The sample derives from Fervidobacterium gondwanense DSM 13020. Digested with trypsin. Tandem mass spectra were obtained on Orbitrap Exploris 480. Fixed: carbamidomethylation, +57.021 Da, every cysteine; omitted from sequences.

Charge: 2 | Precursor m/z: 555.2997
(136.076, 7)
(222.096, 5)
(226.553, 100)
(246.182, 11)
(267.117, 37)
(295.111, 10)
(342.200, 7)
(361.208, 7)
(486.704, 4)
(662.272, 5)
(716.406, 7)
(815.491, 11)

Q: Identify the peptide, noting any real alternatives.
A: MYVEIIDVK 0.99

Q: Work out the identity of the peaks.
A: imm(Y) = 136.076, y2 = 246.182, a2 = 267.117, b2 = 295.111, int VEI = 342.200, y3 = 361.208, y6 = 716.406, y7 = 815.491

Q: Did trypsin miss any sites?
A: Missed sites: 0.

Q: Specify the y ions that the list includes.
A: y2, y3, y6 and y7.